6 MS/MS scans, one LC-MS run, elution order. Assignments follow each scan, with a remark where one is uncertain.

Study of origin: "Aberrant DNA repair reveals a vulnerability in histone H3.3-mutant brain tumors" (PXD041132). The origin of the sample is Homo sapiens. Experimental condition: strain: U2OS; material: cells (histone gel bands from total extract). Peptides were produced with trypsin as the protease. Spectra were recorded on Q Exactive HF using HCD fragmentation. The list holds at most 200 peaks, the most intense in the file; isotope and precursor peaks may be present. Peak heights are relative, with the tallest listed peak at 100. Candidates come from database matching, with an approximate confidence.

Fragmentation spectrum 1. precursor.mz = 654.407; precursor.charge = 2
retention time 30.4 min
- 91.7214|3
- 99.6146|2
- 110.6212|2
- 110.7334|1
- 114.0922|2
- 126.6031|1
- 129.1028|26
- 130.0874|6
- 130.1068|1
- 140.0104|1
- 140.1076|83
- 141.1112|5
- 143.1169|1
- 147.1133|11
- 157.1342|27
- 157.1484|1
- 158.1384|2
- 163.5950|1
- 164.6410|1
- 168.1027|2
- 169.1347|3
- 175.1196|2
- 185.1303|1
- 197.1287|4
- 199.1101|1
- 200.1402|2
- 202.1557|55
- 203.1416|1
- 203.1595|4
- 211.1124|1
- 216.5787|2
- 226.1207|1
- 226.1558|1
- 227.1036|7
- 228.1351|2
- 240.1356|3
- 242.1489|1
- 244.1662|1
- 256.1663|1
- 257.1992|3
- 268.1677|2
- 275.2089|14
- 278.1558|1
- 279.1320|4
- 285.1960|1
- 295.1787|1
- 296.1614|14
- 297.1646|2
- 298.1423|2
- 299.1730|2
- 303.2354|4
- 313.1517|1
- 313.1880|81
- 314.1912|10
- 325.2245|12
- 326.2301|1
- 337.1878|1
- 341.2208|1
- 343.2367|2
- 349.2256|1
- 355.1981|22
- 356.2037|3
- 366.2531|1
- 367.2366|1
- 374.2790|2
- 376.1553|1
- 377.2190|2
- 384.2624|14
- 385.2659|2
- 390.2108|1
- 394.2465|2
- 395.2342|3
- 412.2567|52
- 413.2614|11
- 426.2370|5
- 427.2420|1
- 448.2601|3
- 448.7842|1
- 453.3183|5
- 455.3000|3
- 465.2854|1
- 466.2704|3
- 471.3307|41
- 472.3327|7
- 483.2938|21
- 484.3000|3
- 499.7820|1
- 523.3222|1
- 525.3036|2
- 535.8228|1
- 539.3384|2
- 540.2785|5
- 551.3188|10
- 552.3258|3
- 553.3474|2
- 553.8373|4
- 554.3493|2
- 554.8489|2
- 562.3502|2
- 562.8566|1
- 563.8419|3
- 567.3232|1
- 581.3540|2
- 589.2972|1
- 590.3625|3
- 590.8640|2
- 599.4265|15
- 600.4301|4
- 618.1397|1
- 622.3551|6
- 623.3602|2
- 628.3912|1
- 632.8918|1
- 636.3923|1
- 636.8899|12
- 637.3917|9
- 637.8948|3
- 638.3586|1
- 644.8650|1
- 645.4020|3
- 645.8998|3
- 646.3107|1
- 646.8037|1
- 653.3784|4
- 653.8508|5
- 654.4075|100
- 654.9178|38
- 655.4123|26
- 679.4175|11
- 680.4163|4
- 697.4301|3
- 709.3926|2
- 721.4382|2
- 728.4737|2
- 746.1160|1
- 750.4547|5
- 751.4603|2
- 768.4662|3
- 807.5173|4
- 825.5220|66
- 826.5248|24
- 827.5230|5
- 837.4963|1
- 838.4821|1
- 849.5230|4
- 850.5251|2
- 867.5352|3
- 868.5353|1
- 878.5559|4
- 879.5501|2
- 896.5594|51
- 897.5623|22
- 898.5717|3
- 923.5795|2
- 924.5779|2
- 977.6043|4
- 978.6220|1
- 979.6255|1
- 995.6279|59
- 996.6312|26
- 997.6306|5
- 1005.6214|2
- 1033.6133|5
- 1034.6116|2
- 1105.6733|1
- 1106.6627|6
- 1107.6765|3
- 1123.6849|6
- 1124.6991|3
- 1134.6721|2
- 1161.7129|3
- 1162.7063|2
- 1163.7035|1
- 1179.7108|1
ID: K(prop)QVAPEKPVKK
Confidence: 90%
Formula: C60H106N16O16 | Calculated mass: 1306.7973 Da
Identified fragments: y1-H2O (129.10), y1-NH3 (130.09), y1-H2O isotope (130.11), y1 (147.11), a1 (157.13), a1 isotope (158.14), int(PV-CO) (169.13), int(PV) (197.13), int(PE-CO) (199.11), int(QV-CO) (200.14), int(KP) (226.16), int(PE) (227.10), int(QV) (228.14), y2-H2O (257.20), int(VAP) (268.17), y2 (275.21), a2 (285.20), b2-H2O (295.18), b2-NH3 (296.16), b2-NH3 isotope (297.16), int(APE) (298.14), int(QVA) (299.17), b2 (313.19), b2 isotope (314.19), int(KPV) (325.22), int(KPV) isotope (326.23), b6++ (355.20), y3 (374.28), a3 (384.26), a3 isotope (385.27), b3-H2O (394.25), b3-NH3 (395.23), b3 (412.26), b3 isotope (413.26), int(APEK) (426.24), int(APEK) isotope (427.24), y8++ (448.78), y4-H2O (453.32), a4 (455.30), b4-H2O (465.29), b4-NH3 (466.27), y4 (471.33), y4 isotope (472.33), b4 (483.29), b4 isotope (484.30), int(PEKPV) (551.32), int(PEKPV) isotope (552.33), y10-H2O++ (553.35), y10-NH3++ (553.84), y10++ (562.35), y10++ isotope (562.86), b10++ (581.35), y5 (599.43), y5 isotope (600.43), parent-H2O++ (645.40), parent-NH3++ (645.90), parent++ (654.41), int(PEKPVK) (679.42), int(PEKPVK) isotope (680.42), b6 (709.39), y6 (728.47), y7-H2O (807.52), y7 (825.52), y7 isotope (826.52), y7 2nd isotope (827.52), y8-H2O (878.56), y8 (896.56), y8 isotope (897.56), y8 2nd isotope (898.57), y9 (995.63), y9 isotope (996.63), y9 2nd isotope (997.63), b9 (1033.61), b9 isotope (1034.61), y10-H2O (1105.67), y10-NH3 (1106.66), y10 (1123.68), b10 (1161.71), b10 isotope (1162.71), b10 2nd isotope (1163.70)

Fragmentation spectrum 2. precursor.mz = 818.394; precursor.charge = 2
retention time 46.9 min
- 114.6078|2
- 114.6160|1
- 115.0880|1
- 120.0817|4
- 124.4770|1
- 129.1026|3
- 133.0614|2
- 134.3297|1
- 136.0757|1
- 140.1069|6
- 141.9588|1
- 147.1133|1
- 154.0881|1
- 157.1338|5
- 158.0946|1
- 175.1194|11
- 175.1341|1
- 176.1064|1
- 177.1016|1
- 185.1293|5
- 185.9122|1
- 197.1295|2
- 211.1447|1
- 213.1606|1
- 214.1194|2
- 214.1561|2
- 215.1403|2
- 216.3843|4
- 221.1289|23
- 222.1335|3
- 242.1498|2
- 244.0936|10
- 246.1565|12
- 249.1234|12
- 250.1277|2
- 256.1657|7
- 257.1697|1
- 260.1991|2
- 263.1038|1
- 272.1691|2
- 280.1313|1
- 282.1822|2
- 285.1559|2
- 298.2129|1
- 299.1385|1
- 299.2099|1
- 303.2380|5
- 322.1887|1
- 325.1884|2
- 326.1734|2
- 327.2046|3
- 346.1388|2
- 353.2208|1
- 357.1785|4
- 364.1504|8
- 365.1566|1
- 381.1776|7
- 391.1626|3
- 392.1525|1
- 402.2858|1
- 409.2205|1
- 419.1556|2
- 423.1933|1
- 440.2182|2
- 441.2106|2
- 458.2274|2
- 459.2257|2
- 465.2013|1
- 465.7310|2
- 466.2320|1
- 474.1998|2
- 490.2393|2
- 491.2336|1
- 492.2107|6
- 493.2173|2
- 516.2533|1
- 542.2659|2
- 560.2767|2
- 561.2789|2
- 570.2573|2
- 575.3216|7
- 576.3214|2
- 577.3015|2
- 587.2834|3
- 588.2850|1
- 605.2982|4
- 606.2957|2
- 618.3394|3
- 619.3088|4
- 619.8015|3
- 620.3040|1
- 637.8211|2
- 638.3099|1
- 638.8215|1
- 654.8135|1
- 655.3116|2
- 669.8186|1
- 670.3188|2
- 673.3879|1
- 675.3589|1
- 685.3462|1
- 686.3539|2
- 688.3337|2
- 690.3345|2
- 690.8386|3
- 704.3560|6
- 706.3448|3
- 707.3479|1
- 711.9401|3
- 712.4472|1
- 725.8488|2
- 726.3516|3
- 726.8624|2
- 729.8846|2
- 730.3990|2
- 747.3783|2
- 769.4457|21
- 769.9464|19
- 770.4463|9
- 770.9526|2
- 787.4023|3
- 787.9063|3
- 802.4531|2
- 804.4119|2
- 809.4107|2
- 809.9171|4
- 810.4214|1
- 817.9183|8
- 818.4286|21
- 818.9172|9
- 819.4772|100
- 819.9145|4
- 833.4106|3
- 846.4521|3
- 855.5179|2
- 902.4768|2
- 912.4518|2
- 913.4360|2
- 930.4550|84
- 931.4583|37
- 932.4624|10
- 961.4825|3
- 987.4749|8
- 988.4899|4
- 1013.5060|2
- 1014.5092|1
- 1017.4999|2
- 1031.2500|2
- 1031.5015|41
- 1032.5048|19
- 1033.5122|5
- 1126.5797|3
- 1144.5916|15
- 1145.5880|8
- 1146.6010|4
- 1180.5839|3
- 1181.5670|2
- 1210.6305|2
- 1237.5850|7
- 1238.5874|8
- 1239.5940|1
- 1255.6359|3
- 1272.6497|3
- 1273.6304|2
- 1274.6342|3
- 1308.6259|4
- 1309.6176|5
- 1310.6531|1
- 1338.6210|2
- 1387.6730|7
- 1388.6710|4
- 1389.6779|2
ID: TFDQLTPEESK(prop)ER
Confidence: 90%
Formula: C70H110N18O27 | Calculated mass: 1634.7788 Da
Identified fragments: immonium F (120.08), y1-NH3 (158.09), y1 (175.12), int(LT-H2O) (197.13), int(QL-CO) (214.16), int(LT) (215.14), a2 (221.13), a2 isotope (222.13), int(QL) (242.15), int(DQ) (244.09), b2 (249.12), b2 isotope (250.13), int(FD) (263.10), b3-H2O (346.14), int(DQL) (357.18), b3 (364.15), b3 isotope (365.16), int(FDQ) (391.16), int(DQLT) (458.23), y7++ (465.73), y7++ isotope (466.23), b4-H2O (474.20), b4 (492.21), b4 isotope (493.22), y8++ (516.25), y4 (575.32), y4 isotope (576.32), a5 (577.30), b5-H2O (587.28), b5-H2O isotope (588.29), b5 (605.30), b5 isotope (606.30), y11-H2O++ (685.35), y5-H2O (686.35), b6-H2O (688.33), y5 (704.36), b6 (706.34), b6 isotope (707.35), y6 (833.41), y7-H2O (912.45), y7-NH3 (913.44), y7 (930.46), y7 isotope (931.46), y7 2nd isotope (932.46), y8-H2O (1013.51), y8-H2O isotope (1014.51), y8 (1031.50), y8 isotope (1032.50), y8 2nd isotope (1033.51), y9-H2O (1126.58), y9 (1144.59), y9 isotope (1145.59), y9 2nd isotope (1146.60), y10-NH3 (1255.64), y10 (1272.65), y11 (1387.67), y11 isotope (1388.67), y11 2nd isotope (1389.68)

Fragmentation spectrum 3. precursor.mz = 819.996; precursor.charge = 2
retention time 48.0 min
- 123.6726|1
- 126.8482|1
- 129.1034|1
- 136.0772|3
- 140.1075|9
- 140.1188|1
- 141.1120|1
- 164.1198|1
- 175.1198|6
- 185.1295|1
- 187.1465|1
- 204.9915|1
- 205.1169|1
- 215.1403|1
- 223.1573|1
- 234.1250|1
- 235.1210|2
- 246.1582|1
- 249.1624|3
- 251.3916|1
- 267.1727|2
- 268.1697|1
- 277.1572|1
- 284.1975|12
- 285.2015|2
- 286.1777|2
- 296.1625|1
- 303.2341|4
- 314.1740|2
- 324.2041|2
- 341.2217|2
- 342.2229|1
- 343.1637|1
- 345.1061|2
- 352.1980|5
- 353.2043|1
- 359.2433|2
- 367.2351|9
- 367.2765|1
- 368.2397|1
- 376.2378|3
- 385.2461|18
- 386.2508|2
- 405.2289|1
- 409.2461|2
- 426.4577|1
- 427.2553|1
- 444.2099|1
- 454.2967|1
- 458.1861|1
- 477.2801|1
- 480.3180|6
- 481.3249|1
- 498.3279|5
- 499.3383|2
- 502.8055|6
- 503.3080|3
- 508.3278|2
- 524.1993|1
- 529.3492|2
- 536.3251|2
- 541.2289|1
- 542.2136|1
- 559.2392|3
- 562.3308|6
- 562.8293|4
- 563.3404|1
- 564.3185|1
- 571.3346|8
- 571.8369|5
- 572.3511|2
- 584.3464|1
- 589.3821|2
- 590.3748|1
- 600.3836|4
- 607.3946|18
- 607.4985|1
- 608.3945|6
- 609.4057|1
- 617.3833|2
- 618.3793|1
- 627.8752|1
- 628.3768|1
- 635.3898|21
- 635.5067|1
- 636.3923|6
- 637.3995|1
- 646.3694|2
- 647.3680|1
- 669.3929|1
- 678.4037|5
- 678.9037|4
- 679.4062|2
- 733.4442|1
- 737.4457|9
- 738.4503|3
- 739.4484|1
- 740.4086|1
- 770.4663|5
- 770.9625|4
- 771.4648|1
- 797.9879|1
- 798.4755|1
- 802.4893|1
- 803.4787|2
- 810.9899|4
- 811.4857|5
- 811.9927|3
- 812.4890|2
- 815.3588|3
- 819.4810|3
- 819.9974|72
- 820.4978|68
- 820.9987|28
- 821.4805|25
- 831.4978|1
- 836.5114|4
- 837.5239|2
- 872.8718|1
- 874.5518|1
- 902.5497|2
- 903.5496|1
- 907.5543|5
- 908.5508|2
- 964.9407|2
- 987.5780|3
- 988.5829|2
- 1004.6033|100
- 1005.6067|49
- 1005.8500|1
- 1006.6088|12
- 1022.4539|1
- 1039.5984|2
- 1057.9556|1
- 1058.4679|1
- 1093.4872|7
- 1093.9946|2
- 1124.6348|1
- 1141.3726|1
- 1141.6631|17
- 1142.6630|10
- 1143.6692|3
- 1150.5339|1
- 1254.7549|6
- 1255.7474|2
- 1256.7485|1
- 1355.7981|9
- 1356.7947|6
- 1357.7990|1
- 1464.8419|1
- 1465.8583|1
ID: VK(prop)TLHPAVHAGILAR
Confidence: 90%
Formula: C75H127N23O18 | Calculated mass: 1637.9729 Da
Identified fragments: y1 (175.12), int(LA) (185.13), int(TL-CO) (187.15), int(TL) (215.14), int(HP) (235.12), y2 (246.16), b2-NH3 (267.17), b2 (284.20), b2 isotope (285.20), int(K(prop)T) (286.18), int(TLH) (352.20), int(TLH) isotope (353.20), y3 (359.24), b3-H2O (367.24), b3-H2O isotope (368.24), b3 (385.25), b3 isotope (386.25), int(HPAV) (405.23), b4-H2O (480.32), b4-H2O isotope (481.32), b4 (498.33), y10++ (502.81), y10++ isotope (503.31), y5 (529.35), int(K(prop)TLH) (536.33), y11++ (571.33), y11++ isotope (571.84), b11++ (584.35), y6 (600.38), a5 (607.39), a5 isotope (608.39), b5-H2O (617.38), y12++ (627.88), y12++ isotope (628.38), b5 (635.39), b5 isotope (636.39), b5 2nd isotope (637.40), y13-H2O++ (669.39), y13++ (678.40), y13++ isotope (678.90), y13++ 2nd isotope (679.41), y7 (737.45), y7 isotope (738.45), y7 2nd isotope (739.45), y14++ (770.47), y14++ isotope (770.96), y14++ 2nd isotope (771.46), b7 (803.48), parent-H2O++ (810.99), parent-H2O++ isotope (811.49), parent-H2O++ 2nd isotope (811.99), parent-H2O++ 3rd isotope (812.49), parent++ (820.00), parent++ isotope (820.50), parent++ 2nd isotope (821.00), y8 (836.51), a8 (874.55), b8 (902.55), b8 isotope (903.55), y9 (907.55), y9 isotope (908.55), y10-NH3 (987.58), y10-NH3 isotope (988.58), y10 (1004.60), y10 isotope (1005.61), y10 2nd isotope (1006.61), b9 (1039.60), y11-NH3 (1124.63), y11 (1141.66), y11 isotope (1142.66), y11 2nd isotope (1143.67), y12 (1254.75), y12 isotope (1255.75), y12 2nd isotope (1256.75), y13 (1355.80), y13 isotope (1356.79), y13 2nd isotope (1357.80)

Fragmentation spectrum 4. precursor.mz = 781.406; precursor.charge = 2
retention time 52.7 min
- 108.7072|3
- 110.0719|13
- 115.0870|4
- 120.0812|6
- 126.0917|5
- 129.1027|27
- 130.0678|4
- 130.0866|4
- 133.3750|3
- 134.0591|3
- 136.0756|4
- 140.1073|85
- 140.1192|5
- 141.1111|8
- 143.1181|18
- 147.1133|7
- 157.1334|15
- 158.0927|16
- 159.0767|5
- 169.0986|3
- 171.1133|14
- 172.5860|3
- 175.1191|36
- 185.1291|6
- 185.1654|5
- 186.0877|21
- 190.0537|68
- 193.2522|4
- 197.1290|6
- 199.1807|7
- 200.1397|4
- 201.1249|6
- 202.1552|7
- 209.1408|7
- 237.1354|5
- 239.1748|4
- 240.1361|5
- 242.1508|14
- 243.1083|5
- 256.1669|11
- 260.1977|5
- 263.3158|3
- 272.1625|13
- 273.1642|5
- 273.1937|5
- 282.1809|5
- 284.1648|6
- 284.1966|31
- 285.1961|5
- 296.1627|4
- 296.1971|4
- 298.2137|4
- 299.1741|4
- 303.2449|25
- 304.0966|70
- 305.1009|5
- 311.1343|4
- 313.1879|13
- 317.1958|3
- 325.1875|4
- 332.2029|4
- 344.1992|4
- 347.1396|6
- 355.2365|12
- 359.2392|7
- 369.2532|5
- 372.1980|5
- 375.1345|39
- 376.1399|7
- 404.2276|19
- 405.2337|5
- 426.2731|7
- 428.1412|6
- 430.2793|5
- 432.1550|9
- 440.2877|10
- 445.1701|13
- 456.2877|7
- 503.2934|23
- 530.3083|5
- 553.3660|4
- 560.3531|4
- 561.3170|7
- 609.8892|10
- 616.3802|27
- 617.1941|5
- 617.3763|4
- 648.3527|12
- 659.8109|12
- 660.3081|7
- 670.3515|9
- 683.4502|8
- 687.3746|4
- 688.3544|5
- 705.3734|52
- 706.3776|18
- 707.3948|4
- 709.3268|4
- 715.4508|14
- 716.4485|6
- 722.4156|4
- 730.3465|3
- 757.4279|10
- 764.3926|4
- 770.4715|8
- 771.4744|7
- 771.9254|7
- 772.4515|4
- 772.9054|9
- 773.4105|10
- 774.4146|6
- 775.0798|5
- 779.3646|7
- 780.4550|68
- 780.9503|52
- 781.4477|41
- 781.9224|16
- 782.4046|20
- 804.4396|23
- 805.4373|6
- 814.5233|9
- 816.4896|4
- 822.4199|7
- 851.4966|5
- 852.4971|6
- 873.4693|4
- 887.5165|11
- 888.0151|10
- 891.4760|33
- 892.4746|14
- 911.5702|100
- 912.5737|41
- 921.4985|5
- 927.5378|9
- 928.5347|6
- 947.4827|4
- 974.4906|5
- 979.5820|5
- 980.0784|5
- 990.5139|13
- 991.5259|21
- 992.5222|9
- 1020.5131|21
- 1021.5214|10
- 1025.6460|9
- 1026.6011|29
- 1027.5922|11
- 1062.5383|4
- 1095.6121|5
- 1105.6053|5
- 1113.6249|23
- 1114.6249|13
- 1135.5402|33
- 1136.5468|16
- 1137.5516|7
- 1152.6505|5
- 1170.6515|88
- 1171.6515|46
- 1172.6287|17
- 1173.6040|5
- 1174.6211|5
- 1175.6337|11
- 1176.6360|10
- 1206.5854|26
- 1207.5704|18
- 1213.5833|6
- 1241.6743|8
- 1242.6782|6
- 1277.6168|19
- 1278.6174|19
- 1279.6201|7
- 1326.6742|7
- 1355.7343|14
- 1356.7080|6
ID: GILAADESVGSMAK(prop)R with an M+1 precursor
Confidence: 90%
Formula: C65H113N19O23S | Calculated mass: 1559.7977 Da
Identified fragments: a2 (143.12), y1-NH3 (158.09), b2 (171.11), y1 (175.12), int(LAA) (256.17), b3 (284.20), int(ILA) (298.21), int(GSMA) (347.14), b4 (355.24), y2 (359.24), int(ILAA) (369.25), b5 (426.27), y3 (430.28), y4 (561.32), y5 (648.35), b7 (670.35), y6-H2O (687.37), y6-NH3 (688.35), y6 (705.37), y6 isotope (706.38), y7 (804.44), y7 isotope (805.44), y8-H2O (873.47), y8 (891.48), y8 isotope (892.47), y9 (1020.51), y9 isotope (1021.52), y10 (1135.54), y10 isotope (1136.55), y10 2nd isotope (1137.55), y11 (1206.59), y12 (1277.62), y12 isotope (1278.62), y12 2nd isotope (1279.62)

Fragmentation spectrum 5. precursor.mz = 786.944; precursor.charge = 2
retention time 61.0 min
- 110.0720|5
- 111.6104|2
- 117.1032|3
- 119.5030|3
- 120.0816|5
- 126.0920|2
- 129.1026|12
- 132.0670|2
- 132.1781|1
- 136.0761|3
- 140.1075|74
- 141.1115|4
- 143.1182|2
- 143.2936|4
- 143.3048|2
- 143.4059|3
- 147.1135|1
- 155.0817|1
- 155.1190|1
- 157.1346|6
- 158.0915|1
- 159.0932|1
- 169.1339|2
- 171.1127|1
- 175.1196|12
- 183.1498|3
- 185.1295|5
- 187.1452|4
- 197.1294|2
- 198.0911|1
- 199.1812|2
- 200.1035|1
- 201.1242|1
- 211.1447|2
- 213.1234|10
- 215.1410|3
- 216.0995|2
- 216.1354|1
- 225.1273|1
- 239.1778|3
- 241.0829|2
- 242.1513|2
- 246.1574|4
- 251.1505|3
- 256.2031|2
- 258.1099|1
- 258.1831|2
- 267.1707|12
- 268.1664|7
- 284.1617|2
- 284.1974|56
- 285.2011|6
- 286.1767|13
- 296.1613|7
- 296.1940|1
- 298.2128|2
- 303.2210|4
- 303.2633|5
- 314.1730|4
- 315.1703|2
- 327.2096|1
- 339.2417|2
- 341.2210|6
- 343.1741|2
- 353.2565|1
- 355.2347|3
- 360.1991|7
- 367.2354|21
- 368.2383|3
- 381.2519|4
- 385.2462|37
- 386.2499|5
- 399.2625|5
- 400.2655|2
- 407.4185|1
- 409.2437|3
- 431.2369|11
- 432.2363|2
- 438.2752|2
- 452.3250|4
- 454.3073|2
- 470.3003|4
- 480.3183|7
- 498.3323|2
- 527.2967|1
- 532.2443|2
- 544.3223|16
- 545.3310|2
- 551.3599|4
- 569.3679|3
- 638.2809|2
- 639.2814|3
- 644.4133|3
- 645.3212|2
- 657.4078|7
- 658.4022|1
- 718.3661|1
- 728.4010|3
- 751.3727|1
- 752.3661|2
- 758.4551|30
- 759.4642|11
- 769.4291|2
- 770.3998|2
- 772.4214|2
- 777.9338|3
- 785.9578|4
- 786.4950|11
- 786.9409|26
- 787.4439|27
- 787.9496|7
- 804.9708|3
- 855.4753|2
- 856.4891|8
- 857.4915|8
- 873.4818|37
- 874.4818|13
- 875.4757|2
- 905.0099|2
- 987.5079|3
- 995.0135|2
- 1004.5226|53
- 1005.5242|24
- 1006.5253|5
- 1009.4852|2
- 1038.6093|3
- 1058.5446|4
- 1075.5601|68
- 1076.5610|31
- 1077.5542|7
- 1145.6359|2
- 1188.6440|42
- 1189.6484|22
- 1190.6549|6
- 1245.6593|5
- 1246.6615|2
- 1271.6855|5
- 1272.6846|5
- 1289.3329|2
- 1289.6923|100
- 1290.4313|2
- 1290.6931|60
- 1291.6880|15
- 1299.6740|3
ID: VK(prop)TLAMDTILANAR
Confidence: 90%
Formula: C68H121N19O21S | Calculated mass: 1571.8705 Da
Identified fragments: int(LA-CO) (157.13), y1-NH3 (158.09), y1 (175.12), int(LA) (185.13), int(TL-CO) (187.15), int(TL-H2O) (197.13), int(TL) (215.14), y2 (246.16), a2 (256.20), int(K(prop)T-CO) (258.18), b2-NH3 (267.17), int(K(prop)T-H2O) (268.17), b2 (284.20), b2 isotope (285.20), int(K(prop)T) (286.18), int(ILA) (298.21), y3-NH3 (343.17), y3 (360.20), b3-H2O (367.24), b3-H2O isotope (368.24), int(K(prop)TL-H2O) (381.25), b3 (385.25), b3 isotope (386.25), int(K(prop)TL) (399.26), int(K(prop)TL) isotope (400.27), y4 (431.24), y4 isotope (432.24), int(K(prop)TLA) (470.30), b4-H2O (480.32), b4 (498.33), y5-NH3 (527.30), y5 (544.32), b5-H2O (551.36), b5 (569.37), y6 (657.41), y13-H2O++ (728.40), y7 (758.46), y7 isotope (759.46), parent-H2O++ (777.93), parent++ (786.94), parent++ isotope (787.44), parent++ 2nd isotope (787.95), y8-H2O (855.48), y8 (873.48), y8 isotope (874.48), y9 (1004.52), y9 isotope (1005.52), y9 2nd isotope (1006.53), y10 (1075.56), y10 isotope (1076.56), y11 (1188.64), y11 isotope (1189.65), y11 2nd isotope (1190.65), y12-H2O (1271.69), y12-H2O isotope (1272.68), y12 (1289.69), y12 isotope (1290.69), y12 2nd isotope (1291.69)

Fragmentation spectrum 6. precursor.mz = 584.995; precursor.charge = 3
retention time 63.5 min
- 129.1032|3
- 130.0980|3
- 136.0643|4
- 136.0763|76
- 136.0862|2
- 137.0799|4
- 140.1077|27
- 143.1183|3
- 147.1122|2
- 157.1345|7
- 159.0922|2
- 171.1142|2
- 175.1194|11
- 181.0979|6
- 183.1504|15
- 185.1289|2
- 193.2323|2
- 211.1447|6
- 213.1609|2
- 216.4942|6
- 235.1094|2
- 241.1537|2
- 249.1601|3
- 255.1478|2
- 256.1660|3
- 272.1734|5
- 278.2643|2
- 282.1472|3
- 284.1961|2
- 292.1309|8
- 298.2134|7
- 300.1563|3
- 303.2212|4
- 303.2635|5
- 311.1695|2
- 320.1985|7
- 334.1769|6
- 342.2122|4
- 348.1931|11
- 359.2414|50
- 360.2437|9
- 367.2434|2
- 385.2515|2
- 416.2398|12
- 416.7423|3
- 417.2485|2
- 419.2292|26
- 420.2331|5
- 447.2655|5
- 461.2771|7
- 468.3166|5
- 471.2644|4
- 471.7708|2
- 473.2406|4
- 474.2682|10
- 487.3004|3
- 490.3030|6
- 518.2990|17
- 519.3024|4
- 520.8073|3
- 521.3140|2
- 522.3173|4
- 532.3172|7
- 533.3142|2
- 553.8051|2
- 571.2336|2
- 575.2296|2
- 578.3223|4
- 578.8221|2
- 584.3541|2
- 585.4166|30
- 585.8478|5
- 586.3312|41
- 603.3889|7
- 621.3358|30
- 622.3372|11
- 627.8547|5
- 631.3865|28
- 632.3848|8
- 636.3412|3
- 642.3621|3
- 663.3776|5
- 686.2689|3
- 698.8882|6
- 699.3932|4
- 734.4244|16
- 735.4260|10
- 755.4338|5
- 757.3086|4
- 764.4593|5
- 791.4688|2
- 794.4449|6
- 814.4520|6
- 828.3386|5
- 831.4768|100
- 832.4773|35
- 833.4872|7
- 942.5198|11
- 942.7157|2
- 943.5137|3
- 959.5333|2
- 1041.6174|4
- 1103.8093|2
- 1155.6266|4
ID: K(prop)YAVLYQPLFDK(prop)R
Confidence: 75%
Other possibilities: (prop)-KYAVLYQPLFDK(prop)R (10%)
Identified fragments for the leading candidate: immonium Y (136.08), immonium Y isotope (137.08), int(AV-CO) (143.12), a1 (157.13), int(AV) (171.11), y1 (175.12), int(PL-CO) (183.15), int(PL) (211.14), int(VL) (213.16), int(YA) (235.11), int(AVL) (284.20), int(YQ) (292.13), int(DK(prop)) (300.16), y4++ (311.17), a2 (320.20), int(YAV) (334.18), y2-NH3 (342.21), b2 (348.19), y2 (359.24), y2 isotope (360.24), y6++ (416.24), y6++ isotope (416.74), b3 (419.23), b3 isotope (420.23), y7-H2O++ (471.26), y7-H2O++ isotope (471.77), int(PLFD) (473.24), y3 (474.27), a4 (490.30), b4 (518.30), b4 isotope (519.30), a5 (603.39), y4 (621.34), y4 isotope (622.34), b5 (631.39), b5 isotope (632.38), y5 (734.42), y5 isotope (735.43), b6 (794.44), y6-NH3 (814.45), y6 (831.48), y6 isotope (832.48), y6 2nd isotope (833.49), y7 (959.53)